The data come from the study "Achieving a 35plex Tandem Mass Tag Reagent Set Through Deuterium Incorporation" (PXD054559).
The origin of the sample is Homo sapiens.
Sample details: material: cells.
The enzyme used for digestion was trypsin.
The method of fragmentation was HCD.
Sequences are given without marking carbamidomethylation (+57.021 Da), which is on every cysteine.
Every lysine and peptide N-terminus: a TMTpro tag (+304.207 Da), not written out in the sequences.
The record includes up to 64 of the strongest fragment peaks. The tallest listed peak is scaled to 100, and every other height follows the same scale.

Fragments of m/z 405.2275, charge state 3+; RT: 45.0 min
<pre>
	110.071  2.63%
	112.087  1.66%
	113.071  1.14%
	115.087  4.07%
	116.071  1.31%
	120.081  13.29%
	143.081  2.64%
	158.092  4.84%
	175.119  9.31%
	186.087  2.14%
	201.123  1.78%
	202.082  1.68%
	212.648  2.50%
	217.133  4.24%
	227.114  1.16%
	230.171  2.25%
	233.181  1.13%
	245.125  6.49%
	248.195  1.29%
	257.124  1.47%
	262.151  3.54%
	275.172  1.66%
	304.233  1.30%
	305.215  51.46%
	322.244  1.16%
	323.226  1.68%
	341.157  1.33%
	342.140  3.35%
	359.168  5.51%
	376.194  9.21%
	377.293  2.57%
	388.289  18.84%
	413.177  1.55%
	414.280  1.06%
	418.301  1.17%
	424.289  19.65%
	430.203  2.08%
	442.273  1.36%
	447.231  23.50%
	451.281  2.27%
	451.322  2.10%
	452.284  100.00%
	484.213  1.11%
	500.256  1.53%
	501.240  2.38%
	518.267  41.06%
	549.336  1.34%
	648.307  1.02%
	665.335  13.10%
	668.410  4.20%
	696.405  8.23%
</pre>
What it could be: {"FPFAANSR": "high, 99%"}
Modifications: only the fixed ones; Chemical formula: C50[13C]7H85N13[15N]2O14; Theoretical neutral mass: 1212.6576 Da; Explained intensity: 84%; Protein match: Dihydrolipoyl dehydrogenase, mitochondrial (DLD, P09622); Organism: Homo sapiens; Residues the ladder does not order: none
Peak identities:
<pre>
	110.071  2.63% <unknown>
	112.087  1.66% <R-NH3 immonium>
	113.071  1.14% <unknown>
	115.087  4.07% <int AA-CO>
	116.071  1.31% <unknown>
	120.081  13.29% <F immonium>
	143.081  2.64% <int AA>
	158.092  4.84% <y1-NH3>
	175.119  9.31% <y1>
	186.087  2.14% <int AN>
	201.123  1.78% <unknown>
	202.082  1.68% <int NS>
	212.648  2.50% <unknown>
	217.133  4.24% <unknown>
	227.114  1.16% <unknown>
	230.171  2.25% <unknown>
	233.181  1.13% <unknown>
	245.125  6.49% <y2-NH3>
	248.195  1.29% <unknown>
	257.124  1.47% <int AAN>
	262.151  3.54% <y2>
	275.172  1.66% <unknown>
	304.233  1.30% <unknown>
	305.215  51.46% <cleaved tag>
	322.244  1.16% <unknown>
	323.226  1.68% <unknown>
	341.157  1.33% <unknown>
	342.140  3.35% <unknown>
	359.168  5.51% <y3-NH3>
	376.194  9.21% <y3>
	377.293  2.57% <unknown>
	388.289  18.84% <unknown>
	413.177  1.55% <unknown>
	414.280  1.06% <unknown>
	418.301  1.17% <unknown>
	424.289  19.65% <a1>
	430.203  2.08% <y4-NH3>
	442.273  1.36% <unknown>
	447.231  23.50% <y4>
	451.281  2.27% <unknown>
	451.322  2.10% <unknown>
	452.284  100.00% <b1>
	484.213  1.11% <unknown>
	500.256  1.53% <y5-H2O>
	501.240  2.38% <y5-NH3>
	518.267  41.06% <y5>
	549.336  1.34% <b2>
	648.307  1.02% <y6-NH3>
	665.335  13.10% <y6>
	668.410  4.20% <a3>
	696.405  8.23% <b3>
</pre>